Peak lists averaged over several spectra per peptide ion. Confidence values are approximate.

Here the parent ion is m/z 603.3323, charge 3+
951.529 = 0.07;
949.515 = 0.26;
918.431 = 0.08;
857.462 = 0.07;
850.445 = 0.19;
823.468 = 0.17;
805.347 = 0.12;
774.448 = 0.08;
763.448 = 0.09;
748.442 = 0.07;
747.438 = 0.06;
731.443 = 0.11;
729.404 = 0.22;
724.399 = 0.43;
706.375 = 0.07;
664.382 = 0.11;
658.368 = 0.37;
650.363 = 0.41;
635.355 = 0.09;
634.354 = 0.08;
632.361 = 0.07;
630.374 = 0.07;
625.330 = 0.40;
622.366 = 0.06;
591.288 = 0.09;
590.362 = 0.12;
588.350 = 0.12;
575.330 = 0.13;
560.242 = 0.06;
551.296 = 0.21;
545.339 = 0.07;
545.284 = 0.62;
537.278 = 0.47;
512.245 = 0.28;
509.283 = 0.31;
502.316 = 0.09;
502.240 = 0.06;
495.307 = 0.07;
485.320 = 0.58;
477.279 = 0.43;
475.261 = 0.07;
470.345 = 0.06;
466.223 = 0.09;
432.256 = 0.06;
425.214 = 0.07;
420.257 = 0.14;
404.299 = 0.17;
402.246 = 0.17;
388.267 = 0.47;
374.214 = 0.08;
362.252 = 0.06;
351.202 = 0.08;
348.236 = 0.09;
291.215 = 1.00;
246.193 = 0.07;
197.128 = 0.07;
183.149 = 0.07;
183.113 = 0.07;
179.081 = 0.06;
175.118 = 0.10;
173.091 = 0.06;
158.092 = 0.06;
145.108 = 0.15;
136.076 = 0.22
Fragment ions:
  175.118 y1 +R
  425.214 y3 +SY
  512.245 y4 +S
  625.330 y5 +L
  724.399 y6 +V
  823.468 y7 +V
  951.529 y8 +Q
  632.361 y11++ +LAQ
  545.284 b3 +[+144.1021]-VWD
  658.368 b4 +L
  729.404 b5 +A
  857.462 b6 +Q
  158.092 y1-NH3
  630.374 a4
  136.076 imm Y
  145.108 cleaved tag
Possible sequences:
1) [+144.1021]-VWDLAQQVVLSSYR [secure, 99%]
Order not fixed by the main ion series: V1-D3, S12-Y13

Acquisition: This one is from Plasmodium falciparum. Frag. method: HCD.